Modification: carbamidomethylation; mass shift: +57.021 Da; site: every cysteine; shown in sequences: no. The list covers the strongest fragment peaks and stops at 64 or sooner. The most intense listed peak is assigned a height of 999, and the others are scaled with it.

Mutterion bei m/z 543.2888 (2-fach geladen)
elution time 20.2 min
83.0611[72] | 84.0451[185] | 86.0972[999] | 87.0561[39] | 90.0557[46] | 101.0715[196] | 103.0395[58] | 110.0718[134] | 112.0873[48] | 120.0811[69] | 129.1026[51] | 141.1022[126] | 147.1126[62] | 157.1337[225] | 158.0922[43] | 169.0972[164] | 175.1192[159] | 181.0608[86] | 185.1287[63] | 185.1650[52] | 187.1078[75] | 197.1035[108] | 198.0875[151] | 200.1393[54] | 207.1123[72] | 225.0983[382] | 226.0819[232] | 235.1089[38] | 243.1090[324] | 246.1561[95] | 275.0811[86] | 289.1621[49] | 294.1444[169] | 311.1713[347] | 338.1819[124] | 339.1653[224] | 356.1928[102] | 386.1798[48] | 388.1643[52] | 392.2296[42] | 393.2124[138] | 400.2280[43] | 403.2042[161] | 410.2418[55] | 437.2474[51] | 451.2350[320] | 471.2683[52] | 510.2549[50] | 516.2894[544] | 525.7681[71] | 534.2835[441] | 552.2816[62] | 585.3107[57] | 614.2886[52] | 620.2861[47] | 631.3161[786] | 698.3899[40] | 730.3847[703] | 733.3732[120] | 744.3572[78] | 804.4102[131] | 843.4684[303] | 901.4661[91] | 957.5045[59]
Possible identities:
1) QNIVDLNNR | 99%
Mods: none
Monoisotopic mass: 1084.5625 Da
Precursor mass error: +0.5 ppm
Intensity explained: 62%
Backbone bonds with an ion: 8 of 8
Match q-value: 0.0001
From protein: DUF883 domain-containing protein (MXAN_2718, Q1D8T8)
Taxon: Myxococcus xanthus
Stretches of unproven order: none
Interpreted peaks: 86.10 immonium L/I | 631.32 y5 | 730.38 y6 | 516.29 y4 | 534.28 parent-H2O^2 | 225.10 b2-H2O | 243.11 b2 | 843.47 y7 | 226.08 b2-NH3 | 339.17 b3-NH3 | 101.07 a1 | 84.05 immonium Q-NH3 | 403.20 y3 | 175.12 y1 | 338.18 b3-H2O | 356.19 b3 | 552.28 b5-H2O | 957.50 y8 | 614.29 y5-NH3 | 437.25 b4-H2O | 289.16 y2 | 112.09 immonium R-NH3 | 386.18 y3-NH3 | 158.09 y1-NH3 | 87.06 immonium N
Likely also present: AIPALEQSEK (2+), giving 147.11 y1 | 185.13 b2 | 620.29 y5 | 733.37 y6 | 804.41 y7 | 901.47 y8

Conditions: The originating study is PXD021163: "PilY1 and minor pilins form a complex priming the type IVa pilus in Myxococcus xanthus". The sample is from Myxococcus xanthus DK 1622. The sample: strain: DK1622 derivative. Enzymatic digestion was performed using trypsin. Instrument = Q Exactive.